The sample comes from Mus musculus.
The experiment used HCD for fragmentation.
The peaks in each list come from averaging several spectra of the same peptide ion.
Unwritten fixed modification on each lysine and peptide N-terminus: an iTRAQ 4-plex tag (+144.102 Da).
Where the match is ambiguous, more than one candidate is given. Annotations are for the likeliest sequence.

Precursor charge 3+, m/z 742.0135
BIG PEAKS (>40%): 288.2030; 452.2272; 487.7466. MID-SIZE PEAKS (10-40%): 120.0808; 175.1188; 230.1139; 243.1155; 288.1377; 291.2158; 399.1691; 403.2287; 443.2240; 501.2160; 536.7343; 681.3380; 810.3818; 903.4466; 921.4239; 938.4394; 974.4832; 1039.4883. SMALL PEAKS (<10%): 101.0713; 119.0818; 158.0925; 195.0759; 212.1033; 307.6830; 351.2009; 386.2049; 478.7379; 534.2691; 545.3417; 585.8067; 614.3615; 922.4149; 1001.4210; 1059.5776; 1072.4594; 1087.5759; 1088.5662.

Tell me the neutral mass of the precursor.
2223.019 Da, i.e. (m/z − 1.00728) × 3.

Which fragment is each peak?
175.1188 = y1+ +R; 288.2030 = y2+ +L; 403.2287 = y3+ +D; 534.2691 = y4+ +M; 681.3380 = y5+ +F; 810.3818 = y6+ +E; 938.4394 = y7+ +Q; 1039.4883 = y8+ +T; 1001.4210 = b7+; 501.2160 = b7++; 1072.4594 = b8+ +A; 536.7343 = b8++; 158.0925 = y1-NH3+; 386.2049 = y3-NH3+; 614.3615 = b4-H3PO4+; 307.6830 = b4-H3PO4++; 351.2009 = b5-H3PO4++; 903.4466 = b7-H3PO4+; 452.2272 = b7-H3PO4++; 974.4832 = b8-H3PO4+; 487.7466 = b8-H3PO4++; 1087.5759 = b9-H3PO4+; 212.1033 = int. TQ-H2O; 230.1139 = int. TQ; 101.0713 = imm Q; 120.0808 = imm F; 1088.5662 = b9-H3PO4+ 13C

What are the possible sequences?
RMIS[Phospho]SSDAITQEFMDLR
Confidence: 0.90
Also possible: RMISS[Phospho]SDAITQEFMDLR (0.10)

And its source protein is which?
Microtubule-actin cross-linking factor 1, isoforms 1/2/3/4 (Macf1, Q9QXZ0), residues 1373 to 1389.